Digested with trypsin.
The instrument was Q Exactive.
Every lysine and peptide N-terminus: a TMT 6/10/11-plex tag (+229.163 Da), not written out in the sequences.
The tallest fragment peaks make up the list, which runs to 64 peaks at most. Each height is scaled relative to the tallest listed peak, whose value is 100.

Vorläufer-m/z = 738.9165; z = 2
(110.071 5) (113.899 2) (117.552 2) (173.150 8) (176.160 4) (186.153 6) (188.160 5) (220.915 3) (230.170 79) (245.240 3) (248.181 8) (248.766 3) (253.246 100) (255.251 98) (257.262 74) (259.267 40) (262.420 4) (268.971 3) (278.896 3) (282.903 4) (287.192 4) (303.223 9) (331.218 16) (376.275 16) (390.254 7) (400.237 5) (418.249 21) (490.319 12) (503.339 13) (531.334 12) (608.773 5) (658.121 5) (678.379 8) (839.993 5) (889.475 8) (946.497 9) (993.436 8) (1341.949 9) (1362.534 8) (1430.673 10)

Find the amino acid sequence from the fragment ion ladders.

Given a precursor m/z of 738.9165 and a charge of 2+, the neutral mass equals 1475.818 Da.

Reading from the C-terminal end, the y series starts at water plus a proton (19.018):
y1 376.275: +357.257 = K(+229.16)
y2 490.319: +114.044 = N
y4 678.379: +188.060 = tentatively G + M, or S + T, order unknown
y6 889.475: +211.096 = tentatively N + P, order unknown
y7 946.497: +57.022 = G
What is left from the last y ion to MH+: 530.33 = unidentified residues

b ions read from the N-terminal end; the starting point is a proton (1.007):
b1 331.218: +330.211 = T with the terminal +229.16
b2 418.249: +87.031 = S
b3 531.334: +113.085 = L/I

These singly charged ions give only part of the sequence: TSLG[211.096][188.060]NK. L is written for L/I.

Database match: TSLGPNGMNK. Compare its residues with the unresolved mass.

PN weighs 211.096, for the gap of 211.096.
GM weighs 188.062, for the gap of 188.060.
Whole peptide: calculated 1475.817 Da, measured 1475.818.

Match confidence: 0.99
Peak annotations:
y1 376.275
y2 490.319
y4 678.379
y6 889.475
y7 946.497
b1 331.218
b2 418.249
b3 531.334
b2-H2O 400.237
a1 303.223
a2 390.254
a3 503.339
intact tag 230.170